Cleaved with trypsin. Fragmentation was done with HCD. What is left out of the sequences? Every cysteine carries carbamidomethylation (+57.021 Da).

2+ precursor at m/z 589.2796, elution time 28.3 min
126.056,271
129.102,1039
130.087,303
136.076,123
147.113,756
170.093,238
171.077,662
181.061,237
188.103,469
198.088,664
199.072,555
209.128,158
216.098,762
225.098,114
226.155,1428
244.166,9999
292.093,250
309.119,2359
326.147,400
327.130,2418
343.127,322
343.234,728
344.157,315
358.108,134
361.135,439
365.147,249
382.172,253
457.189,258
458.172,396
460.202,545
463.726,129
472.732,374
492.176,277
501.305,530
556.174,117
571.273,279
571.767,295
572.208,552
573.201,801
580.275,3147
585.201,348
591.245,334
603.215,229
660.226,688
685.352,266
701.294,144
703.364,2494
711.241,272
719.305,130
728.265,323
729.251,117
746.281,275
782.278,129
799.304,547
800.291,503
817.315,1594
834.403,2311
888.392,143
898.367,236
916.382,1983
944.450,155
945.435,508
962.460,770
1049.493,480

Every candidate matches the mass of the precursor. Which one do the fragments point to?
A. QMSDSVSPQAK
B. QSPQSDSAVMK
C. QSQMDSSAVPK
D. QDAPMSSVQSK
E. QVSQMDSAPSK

The answer is QSQMDSSAVPK, option C. Ion types: b and y; matched: 2 for A, 4 for B, 10 for C, 2 for D and 2 for E.

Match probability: 0.99
Ions assigned:
129.10: y1-18
130.09: y1-17
147.11: y1
188.10: a2
198.09: b2-18
199.07: b2-17
216.10: b2
226.16: y2-18
244.17: y2
326.15: b3-18
327.13: b3-17
343.23: y3
344.16: b3
361.14: int. DSSA
457.19: b4-18
458.17: b4-17
472.73: y9-18^2
501.31: y5
572.21: b5-18
573.20: b5-17
580.28: precursor-18^2
660.23: b6-17
685.35: y7-18
703.36: y7
746.28: b7-18
817.32: b8-18
834.40: y8
916.38: b9-18
944.45: y9-18
945.44: y9-17
962.46: y9
1049.49: y10